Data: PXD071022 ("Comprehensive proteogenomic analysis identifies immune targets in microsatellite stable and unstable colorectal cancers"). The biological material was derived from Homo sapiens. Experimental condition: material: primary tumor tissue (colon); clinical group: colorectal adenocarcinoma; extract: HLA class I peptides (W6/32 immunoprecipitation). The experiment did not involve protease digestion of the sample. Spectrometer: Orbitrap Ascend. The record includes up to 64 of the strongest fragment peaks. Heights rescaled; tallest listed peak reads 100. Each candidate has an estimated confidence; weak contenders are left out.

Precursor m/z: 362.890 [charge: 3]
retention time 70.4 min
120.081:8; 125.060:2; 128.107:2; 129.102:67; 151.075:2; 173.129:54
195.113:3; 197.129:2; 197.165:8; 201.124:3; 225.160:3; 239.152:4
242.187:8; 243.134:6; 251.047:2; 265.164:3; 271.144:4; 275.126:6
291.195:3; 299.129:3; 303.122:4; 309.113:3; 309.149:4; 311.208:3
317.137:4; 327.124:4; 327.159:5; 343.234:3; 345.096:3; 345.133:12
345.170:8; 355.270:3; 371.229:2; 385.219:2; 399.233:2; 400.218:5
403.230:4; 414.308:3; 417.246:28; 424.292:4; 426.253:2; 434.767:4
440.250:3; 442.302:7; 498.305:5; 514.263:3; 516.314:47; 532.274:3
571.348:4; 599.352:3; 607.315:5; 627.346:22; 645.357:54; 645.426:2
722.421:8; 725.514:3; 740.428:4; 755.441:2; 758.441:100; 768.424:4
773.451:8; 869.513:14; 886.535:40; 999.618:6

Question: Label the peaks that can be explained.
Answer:
mz,ion
417.246,y3
516.314,y4
645.357,y5
758.441,y6
886.535,y7
999.618,y8
201.124,b2
442.302,b4
571.348,b5
243.134,y2-H2O
399.233,y3-H2O
400.218,y3-NH3
498.305,y4-H2O
627.346,y5-H2O
740.428,y6-H2O
869.513,y7-NH3
434.767,y7-H2O^2+
311.208,b3-H2O
424.292,b4-H2O
173.129,a2
414.308,a4
242.187,int LK
355.270,int LKL
371.229,int KLE
385.219,int EVR
514.263,int EVRE

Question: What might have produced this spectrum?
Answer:
* SLKLEVREL (0.99)

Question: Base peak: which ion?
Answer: The signal at m/z 758.441 corresponds to y6, namely the last 6 residues (LEVREL), charge 1+.

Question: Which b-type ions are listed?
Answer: b2, b4 and b5.

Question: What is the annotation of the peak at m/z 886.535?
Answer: The peak at m/z 886.535 belongs to y7, i.e. the last 7 residues (KLEVREL), charge 1+.

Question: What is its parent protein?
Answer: Sialoadhesin (SIGLEC1, Q9BZZ2), residues 858 to 866.